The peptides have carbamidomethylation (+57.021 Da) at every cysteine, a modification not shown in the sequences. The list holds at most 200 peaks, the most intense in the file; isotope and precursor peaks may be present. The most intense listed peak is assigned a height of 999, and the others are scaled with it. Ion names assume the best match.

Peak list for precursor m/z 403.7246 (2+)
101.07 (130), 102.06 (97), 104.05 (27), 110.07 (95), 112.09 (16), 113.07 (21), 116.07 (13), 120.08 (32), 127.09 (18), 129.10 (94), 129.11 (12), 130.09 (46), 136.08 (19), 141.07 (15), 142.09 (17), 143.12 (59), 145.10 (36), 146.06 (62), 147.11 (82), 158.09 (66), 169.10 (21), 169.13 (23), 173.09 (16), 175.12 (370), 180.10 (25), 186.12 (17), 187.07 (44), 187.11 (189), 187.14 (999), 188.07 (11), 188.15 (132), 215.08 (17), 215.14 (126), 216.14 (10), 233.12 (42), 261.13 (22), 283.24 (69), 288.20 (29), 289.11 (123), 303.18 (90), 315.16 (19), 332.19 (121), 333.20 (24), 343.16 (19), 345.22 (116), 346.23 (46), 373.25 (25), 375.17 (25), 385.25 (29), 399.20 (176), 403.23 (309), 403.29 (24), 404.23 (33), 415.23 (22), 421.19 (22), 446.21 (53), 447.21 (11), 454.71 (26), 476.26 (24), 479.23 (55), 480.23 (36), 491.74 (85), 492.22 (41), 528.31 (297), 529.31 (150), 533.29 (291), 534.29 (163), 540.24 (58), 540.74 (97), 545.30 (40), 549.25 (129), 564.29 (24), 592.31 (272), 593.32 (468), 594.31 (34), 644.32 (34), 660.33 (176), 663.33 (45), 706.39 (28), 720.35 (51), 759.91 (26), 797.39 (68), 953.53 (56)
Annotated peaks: a2 at 187.14, y5-CH4SO at 528.31, y5 at 592.31, b6 at 660.33, y5-CH4SO M+1 at 529.31, a2 M+1 at 188.15, b2 at 215.14, y3 at 332.19, y1-H2O at 129.10, y1 at 147.11, y4 at 479.23, LM(+15.99)NA internal at 446.21, y1-NH3 at 130.09, y4 M+1 at 480.23, imm M at 104.05, LM(+15.99)N internal at 375.17, y3 M+1 at 333.20, y4-CH4SO at 415.23, y3-NH3 at 315.16, LM(+15.99)NA internal M+1 at 447.21, b2 M+1 at 216.14
Proposed sequence: TILM(+15.99)NAK
Estimated confidence: 95%
Precursor error: -2.6 ppm | Matched intensity: 39% | Bonds covered: 4 of 6 | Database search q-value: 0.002 | Protein match: Male fertility factor kl5 (kl-5, Q5LJN5) | Position in protein: 2556-2562 | Taxon: Drosophila melanogaster | Order not fixed by the main ion series: T1-I2, N5-A6

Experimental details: Sample species: Drosophila melanogaster. The digest was prepared with trypsin. The instrument was Q Exactive.